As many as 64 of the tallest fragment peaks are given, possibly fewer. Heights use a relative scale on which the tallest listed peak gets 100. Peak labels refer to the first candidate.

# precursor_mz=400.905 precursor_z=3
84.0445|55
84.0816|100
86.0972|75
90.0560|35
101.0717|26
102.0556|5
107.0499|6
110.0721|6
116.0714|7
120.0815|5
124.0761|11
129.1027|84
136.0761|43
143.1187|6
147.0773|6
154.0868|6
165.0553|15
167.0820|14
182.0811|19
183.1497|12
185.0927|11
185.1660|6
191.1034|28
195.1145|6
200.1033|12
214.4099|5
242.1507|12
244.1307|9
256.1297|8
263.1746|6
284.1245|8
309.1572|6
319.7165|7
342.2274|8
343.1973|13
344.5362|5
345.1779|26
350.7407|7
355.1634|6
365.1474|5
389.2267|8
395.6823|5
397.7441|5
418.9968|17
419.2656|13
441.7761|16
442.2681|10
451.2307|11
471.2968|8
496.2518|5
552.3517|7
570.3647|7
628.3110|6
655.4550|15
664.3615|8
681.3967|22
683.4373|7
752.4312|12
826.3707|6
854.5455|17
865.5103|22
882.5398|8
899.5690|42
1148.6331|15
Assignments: 90.0560 (y1 +A), 191.1034 (y2 +T), 343.1973 (b3 +KVD), 471.2968 (b4 +K), 570.3647 (b5 +V), 683.4373 (b6 +I), 342.2274 (b6++), 882.5398 (b8 +QA), 441.7761 (b8++), 552.3517 (b5-H2O), 397.7441 (b7-NH3++), 865.5103 (b8-NH3), 655.4550 (a6), 854.5455 (a8), 442.2681 (internal-VDKV), 84.0445 (immonium Q-NH3), 84.0816 (immonium K-NH3), 86.0972 (immonium L/I), 101.0717 (immonium Q)
Ranked matches: {"KVDKVIQAQTA": 0.99}
Chemical formula: C52H93N15O17; Theoretical neutral mass: 1199.6874 Da; Bond coverage: 7 of 10; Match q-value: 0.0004; Source protein: Syntenin-1 (SDCBP, O00560); Observed mass: 1199.693 Da; Stretches of unproven order: K1-D3, Q7-A8

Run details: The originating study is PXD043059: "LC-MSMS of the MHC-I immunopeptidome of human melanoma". The analysed material came from Homo sapiens. Experimental condition: extract: MHC class I immunoprecipitated peptides. Protease digestion: not performed. What were the spectra measured on? orbitrap.